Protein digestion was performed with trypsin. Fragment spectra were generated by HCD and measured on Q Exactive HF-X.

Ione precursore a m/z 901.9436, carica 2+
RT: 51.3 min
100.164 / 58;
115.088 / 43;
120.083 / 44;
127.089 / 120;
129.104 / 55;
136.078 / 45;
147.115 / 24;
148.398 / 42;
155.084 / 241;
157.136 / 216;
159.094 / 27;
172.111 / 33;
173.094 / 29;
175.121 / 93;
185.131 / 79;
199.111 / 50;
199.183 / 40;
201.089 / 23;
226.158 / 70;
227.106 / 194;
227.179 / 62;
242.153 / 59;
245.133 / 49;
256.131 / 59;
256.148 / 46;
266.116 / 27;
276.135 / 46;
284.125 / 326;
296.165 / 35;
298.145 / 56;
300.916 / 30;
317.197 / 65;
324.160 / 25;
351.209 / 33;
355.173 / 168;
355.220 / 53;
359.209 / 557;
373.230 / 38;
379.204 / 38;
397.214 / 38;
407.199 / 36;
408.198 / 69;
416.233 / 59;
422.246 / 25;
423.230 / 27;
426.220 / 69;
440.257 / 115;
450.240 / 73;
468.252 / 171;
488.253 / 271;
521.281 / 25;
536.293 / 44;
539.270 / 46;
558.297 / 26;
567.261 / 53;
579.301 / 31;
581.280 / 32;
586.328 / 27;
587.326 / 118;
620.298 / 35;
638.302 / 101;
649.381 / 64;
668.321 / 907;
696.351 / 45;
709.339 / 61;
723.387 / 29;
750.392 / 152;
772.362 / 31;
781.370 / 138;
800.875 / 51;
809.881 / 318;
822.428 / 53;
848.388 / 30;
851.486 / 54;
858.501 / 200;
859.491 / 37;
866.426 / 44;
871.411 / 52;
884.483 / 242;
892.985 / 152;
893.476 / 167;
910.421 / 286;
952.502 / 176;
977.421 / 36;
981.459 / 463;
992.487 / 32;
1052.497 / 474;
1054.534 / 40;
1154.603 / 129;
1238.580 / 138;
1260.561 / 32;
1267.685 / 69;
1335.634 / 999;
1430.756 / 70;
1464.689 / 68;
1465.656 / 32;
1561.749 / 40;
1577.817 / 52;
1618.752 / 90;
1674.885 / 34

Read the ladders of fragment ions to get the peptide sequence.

From precursor m/z 901.9436 and charge 2+, the neutral mass comes to 1801.873 Da.

y ions in order from the C-terminus, measured from water plus a proton (19.018):
y1 175.121: +156.103 = R
y3 359.209: +184.088 = a gap that fits P + S (order open)
y4 488.253: +129.044 = E
y5 587.326: +99.073 = V
y6 750.392: +163.066 = Y
y7 910.421: +160.029 = C(+57.02)
y8 981.459: +71.038 = A
y9 1052.497: +71.038 = A
y10 1238.580: +186.083 = W
y11 1335.634: +97.054 = P
y12 1464.689: +129.055 = E
y14 1618.752: +154.063 = a gap that fits G + P (order open)
MH+ - last y ion: 184.13 = a gap that fits A + L/I (order open)

b series, read from the N-terminus, starting from a proton (1.007):
b2 185.131: +184.124 = a gap that fits A + L/I (order open)
b3 242.153: +57.022 = G
b5 468.252: +226.099 = a gap that fits E + P (order open)
b? 822.428: +354.176 = residues not identified by this step

Joining the ladders at b 242.153 and y 1464.689: 97.05 = P

Together the steps give [gap 184.124]GPEPWAAC[Carbamidomethyl]YVE[gap 184.088]R, with each open stretch written as its mass.

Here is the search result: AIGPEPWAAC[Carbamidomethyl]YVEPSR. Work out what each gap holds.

184.124 Da is AI, whose residues add up to 184.121.
184.088 Da is PS, whose residues add up to 184.085.
Its calculated mass is 1801.846 Da, and the precursor gives 1801.873.

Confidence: 0.99
Fragment ions: 175.121 y1, 359.209 y3, 488.253 y4, 587.326 y5, 750.392 y6, 910.421 y7, 981.459 y8, 1052.497 y9, 1238.580 y10, 1335.634 y11, 668.321 y11(2+), 1464.689 y12, 781.370 y13(2+), 1618.752 y14, 809.881 y14(2+), 866.426 y15(2+), 185.131 b2, 242.153 b3, 468.252 b5, 822.428 b8, 772.362 y13-H2O(2+), 800.875 y14-H2O(2+), 450.240 b5-H2O, 157.136 a2, 440.257 a5, 127.089 internal GP-CO, 155.084 internal GP, 199.111 internal PE-CO, 227.106 internal PE, 324.160 internal PEP, 397.214 internal IGPE, 426.220 internal PWAA, 581.280 internal PEPWA, 136.078 imm(Y), 159.094 imm(W)
Probably co-isolated: KPFYLTTPIYYPSGR, charge 2, m/z 901.99; its peaks: 226.158 b2, 373.230 b3, 416.233 y4, 536.293 b4, 649.381 b5, 952.502 y8, 1154.603 y10, 1267.685 y11, 1430.756 y12, 1577.817 y13, 1674.885 y14